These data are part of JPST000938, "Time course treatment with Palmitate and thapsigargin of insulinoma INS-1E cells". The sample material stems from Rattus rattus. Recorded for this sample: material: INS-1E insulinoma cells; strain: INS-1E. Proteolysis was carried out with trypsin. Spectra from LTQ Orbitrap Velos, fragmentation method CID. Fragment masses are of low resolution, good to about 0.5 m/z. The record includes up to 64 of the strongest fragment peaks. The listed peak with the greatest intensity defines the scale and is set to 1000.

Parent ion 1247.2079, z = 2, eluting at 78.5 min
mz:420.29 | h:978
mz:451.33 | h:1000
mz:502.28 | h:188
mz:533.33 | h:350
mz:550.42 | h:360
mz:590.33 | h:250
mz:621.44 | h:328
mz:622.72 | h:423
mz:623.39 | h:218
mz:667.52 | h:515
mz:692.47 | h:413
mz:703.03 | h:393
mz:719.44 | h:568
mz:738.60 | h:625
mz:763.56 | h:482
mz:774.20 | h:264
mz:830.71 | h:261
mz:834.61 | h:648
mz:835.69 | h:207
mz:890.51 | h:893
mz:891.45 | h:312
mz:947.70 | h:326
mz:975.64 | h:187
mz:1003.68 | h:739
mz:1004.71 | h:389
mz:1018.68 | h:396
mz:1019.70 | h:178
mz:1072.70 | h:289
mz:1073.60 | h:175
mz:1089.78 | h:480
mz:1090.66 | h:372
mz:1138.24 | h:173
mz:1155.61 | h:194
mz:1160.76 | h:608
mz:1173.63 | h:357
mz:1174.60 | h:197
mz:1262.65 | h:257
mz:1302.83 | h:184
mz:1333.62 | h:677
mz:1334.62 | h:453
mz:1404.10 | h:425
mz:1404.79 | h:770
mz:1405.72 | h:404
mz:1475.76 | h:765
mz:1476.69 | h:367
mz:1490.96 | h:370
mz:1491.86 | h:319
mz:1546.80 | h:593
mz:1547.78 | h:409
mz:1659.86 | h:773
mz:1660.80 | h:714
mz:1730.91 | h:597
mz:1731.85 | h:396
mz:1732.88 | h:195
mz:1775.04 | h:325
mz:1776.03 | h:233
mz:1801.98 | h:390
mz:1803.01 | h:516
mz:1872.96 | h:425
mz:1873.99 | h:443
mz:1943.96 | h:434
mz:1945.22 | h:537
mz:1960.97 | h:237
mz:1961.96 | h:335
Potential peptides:
  [iTRAQ8plex]-DIGEGNLSTAAAAALAAAAVK[iTRAQ8plex] | firm
PTMs: an iTRAQ 8-plex tag on the N-terminus and an iTRAQ 8-plex tag on K21; Molecular formula: C94[13C]14H185N29[15N]2O35; Calculated mass: 2492.4060 Da; Mass error: -1.9 ppm; Matched intensity: 81%; Bond coverage: 18 of 20; From protein: SWI/SNF related, matrix associated, actin dependent regulator of chromatin, subfamily c, member 2 (Smarcc2, D4A510)
Interpreted peaks:
y1: 451.33
y2: 550.42
y3: 621.44
y4: 692.47
y5: 763.56
y6: 834.61
y7: 947.70
y8: 1018.68
y9: 1089.78
y10: 1160.76
y12: 1302.83
y14: 1490.96
y17: 1775.04
y19: 1960.97
b1: 420.29
b2: 533.33
b3: 590.33
b4: 719.44
b6: 890.51
b7: 1003.68
b10: 1262.65
b11: 1333.62
b12: 1404.79
b13: 1475.76
b14: 1546.80
b15: 1659.86
b16: 1730.91
b17: 1801.98
b18: 1872.96
b19: 1943.96
b9-H2O: 1173.63
a7: 975.64
y9-NH3 or b8-H2O: 1072.70
y6 isotope: 835.69
b6 isotope: 891.45
b7 isotope: 1004.71
y8 isotope: 1019.70
b11 isotope: 1334.62
b12 isotope: 1405.72
b13 isotope: 1476.69
y14 isotope: 1491.86
b14 isotope: 1547.78
b15 isotope: 1660.80
b16 isotope: 1731.85
y17 isotope: 1776.03
b17 isotope: 1803.01
b18 isotope: 1873.99
y19 isotope: 1961.96